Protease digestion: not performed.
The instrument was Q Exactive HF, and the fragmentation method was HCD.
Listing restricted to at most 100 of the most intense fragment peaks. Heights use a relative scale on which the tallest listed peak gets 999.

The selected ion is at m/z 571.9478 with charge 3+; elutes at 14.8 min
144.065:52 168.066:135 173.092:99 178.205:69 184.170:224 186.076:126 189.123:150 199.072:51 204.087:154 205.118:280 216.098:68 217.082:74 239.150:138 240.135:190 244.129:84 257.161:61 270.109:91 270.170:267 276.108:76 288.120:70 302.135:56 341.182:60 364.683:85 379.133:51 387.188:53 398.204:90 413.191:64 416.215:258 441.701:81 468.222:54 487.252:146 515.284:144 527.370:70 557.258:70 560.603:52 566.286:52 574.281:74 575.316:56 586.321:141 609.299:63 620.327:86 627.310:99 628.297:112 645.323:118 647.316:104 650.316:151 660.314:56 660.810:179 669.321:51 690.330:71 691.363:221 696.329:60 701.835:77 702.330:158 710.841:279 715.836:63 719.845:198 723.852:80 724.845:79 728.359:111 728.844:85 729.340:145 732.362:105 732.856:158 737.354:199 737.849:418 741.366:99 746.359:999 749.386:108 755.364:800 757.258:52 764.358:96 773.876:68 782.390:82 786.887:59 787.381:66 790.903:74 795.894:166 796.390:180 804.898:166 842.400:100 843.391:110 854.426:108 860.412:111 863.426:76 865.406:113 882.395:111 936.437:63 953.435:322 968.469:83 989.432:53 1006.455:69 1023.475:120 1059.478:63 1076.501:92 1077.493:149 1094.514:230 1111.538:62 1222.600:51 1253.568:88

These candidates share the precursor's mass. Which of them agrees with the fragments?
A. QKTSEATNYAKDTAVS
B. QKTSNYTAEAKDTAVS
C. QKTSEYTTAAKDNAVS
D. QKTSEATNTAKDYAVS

Option: A; peptide: QKTSEATNYAKDTAVS. Number of matched b and y ions: 17 for A, 12 for B, 8 for C and 12 for D.

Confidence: very high
Assigned peaks:
- int. AT, 173.092
- int. SE-H2O, 199.072
- y2, 205.118
- int. TN, 216.098
- int. SE, 217.082
- b2-H2O, 239.150
- b2-NH3, 240.135
- int. KD, 244.129
- b2, 257.161
- int. SEA-H2O, 270.109
- int. SEA, 288.120
- int. EAT, 302.135
- b3-NH3, 341.182
- b7-H2O²⁺, 364.683
- int. DTAV, 387.188
- int. AKDT, 416.215
- b5-NH3, 557.258
- b5, 574.281
- y6, 620.327
- b6-H2O, 627.310
- b6-NH3, 628.297
- b6, 645.323
- b12-H2O²⁺, 660.314
- b12-NH3²⁺, 660.810
- b12²⁺, 669.321
- y7, 691.363
- b13-H2O²⁺, 710.841
- b13²⁺, 719.845
- b7-H2O, 728.359
- y14²⁺, 729.340
- b14²⁺, 755.364
- b15-H2O²⁺, 795.894
- b15-NH3²⁺, 796.390
- b15²⁺, 804.898
- b8-H2O, 842.400
- b8-NH3, 843.391
- y8, 854.426
- b8, 860.412
- y9, 968.469
- b9-NH3, 1006.455
- b9, 1023.475
- b10-H2O, 1076.501
- b10-NH3, 1077.493
- b10, 1094.514
- b11, 1222.600